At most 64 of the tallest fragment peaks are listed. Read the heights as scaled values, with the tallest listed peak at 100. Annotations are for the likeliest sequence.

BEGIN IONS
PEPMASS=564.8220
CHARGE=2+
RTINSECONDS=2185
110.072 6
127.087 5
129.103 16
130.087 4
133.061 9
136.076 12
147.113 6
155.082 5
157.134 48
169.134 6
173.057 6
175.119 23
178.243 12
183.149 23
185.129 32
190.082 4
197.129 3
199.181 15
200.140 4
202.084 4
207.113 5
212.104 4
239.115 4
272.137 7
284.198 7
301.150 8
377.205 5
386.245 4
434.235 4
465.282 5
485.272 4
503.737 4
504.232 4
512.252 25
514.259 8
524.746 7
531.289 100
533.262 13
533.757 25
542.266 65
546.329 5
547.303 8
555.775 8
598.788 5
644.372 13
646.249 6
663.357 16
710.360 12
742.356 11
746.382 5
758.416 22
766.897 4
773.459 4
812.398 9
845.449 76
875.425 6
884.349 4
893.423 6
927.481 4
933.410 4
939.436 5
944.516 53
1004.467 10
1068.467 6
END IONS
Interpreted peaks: 175.119 = y_1 | 434.235 = y_4 | 531.289 = y_5 | 644.372 = y_6 | 758.416 = y_7 | 845.449 = y_8 | 944.516 = y_9 | 185.129 = b_2 | 284.198 = b_3 | 485.272 = b_5 | 514.259 = y_5-NH3 | 157.134 = a_2 | 127.087 = internal-PG-CO | 155.082 = internal-PG | 202.084 = internal-SN | 301.150 = internal-VSN
Match: AIVSNIPGTTR
Confidence in the match: firm
Mods: none | Chemical formula: C48H85N15O16 | Calculated monoisotopic mass: 1127.6299 Da | Mass error: -0.4 ppm | Explained intensity: 48% | Bond coverage: 7 of 10 | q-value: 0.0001 | Order taken from the database: A1-I2, G8-T10

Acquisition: Source species: Moorella thermoacetica ATCC 39073. Sample conditions: strain: ATCC 39073. Digested with trypsin. For these measurements the instrument was Orbitrap Fusion Lumos and fragmentation was done by HCD.